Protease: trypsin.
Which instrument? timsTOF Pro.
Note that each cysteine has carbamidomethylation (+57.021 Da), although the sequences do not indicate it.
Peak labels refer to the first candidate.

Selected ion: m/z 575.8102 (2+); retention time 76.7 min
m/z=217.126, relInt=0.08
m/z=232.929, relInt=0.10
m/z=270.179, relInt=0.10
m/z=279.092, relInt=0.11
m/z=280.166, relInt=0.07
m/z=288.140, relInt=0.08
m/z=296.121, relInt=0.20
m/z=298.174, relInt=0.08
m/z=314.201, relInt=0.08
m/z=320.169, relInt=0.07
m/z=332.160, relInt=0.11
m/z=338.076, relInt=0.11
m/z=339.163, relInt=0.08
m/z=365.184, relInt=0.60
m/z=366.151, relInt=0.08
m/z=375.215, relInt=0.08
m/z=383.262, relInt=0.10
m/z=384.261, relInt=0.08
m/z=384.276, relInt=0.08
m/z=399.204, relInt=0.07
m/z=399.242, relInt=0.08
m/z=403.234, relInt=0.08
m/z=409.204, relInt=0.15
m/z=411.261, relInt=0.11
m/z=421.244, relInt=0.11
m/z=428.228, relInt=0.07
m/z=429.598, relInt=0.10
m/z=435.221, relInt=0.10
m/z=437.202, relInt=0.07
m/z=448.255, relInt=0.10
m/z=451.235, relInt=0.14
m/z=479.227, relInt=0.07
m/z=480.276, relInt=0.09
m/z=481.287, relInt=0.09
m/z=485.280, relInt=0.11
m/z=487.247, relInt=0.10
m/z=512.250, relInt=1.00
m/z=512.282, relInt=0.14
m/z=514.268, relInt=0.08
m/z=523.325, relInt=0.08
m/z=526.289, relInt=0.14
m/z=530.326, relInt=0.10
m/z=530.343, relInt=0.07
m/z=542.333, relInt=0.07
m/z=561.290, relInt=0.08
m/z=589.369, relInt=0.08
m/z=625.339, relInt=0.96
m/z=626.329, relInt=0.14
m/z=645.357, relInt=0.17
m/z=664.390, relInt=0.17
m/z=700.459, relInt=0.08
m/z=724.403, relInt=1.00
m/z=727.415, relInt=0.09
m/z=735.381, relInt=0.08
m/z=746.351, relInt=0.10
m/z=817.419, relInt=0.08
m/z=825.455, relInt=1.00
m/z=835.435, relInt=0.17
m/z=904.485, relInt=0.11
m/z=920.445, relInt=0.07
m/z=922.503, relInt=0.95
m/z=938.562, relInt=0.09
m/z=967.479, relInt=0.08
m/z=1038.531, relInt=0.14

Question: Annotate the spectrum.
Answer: 365.184 y3, 512.250 y4, 625.339 y5, 724.403 y6, 825.455 y7, 922.503 y8, 526.289 b5, 904.485 y8-H2O, 409.204 b4-H2O, 298.174 a3, 411.261 PTVL internal, 479.227 LFSM internal, 645.357 PTVLFS internal

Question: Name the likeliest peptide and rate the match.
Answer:
#1 IDPTVLFSMK	99%